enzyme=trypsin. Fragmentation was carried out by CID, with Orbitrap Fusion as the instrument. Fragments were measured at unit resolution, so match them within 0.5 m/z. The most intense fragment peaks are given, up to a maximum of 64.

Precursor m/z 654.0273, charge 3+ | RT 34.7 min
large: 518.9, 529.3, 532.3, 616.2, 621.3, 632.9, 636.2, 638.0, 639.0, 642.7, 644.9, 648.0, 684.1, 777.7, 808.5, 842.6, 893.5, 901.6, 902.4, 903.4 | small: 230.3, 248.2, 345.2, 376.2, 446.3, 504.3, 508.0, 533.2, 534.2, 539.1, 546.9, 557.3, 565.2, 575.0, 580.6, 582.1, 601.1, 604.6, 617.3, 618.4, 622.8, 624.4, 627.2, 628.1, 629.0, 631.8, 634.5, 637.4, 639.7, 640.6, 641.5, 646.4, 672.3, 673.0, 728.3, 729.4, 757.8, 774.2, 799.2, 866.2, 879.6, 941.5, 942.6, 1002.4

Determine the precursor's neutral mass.
By the relation M = (m/z − 1.00728) × 3, M is 1959.060 Da.

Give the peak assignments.
616.2 is y5 | 529.3 is y9^2+ | 757.8 is y13^2+ | 446.3 is b2 +[+229.1629]-DT | 646.4 is b4 +SI | 774.2 is b5 +Q | 903.4 is b6 +E | 1002.4 is b7 +V | 673.0 is b10^2+ +VSR | 893.5 is b14^2+ | 808.5 is y14^2+ or b13^2+ | 648.0 is prec-18^3+ | 617.3 is y5 iso1

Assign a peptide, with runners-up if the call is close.
[+229.1629]-DTSIQEVVSRPSSK[+42.0106]R
Estimated probability: 99%
Alternatives: none close

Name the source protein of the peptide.
MAP7 domain-containing protein 3 (MAP7D3, Q8IWC1), residues 820 to 834.

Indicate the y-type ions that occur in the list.
y5, y9 and y13.

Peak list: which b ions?
b2, b4, b5, b6, b7, b10 and b14.

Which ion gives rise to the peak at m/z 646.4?
What appears at m/z 646.4 is b4, namely the first 4 residues (DTSI), charge 1+.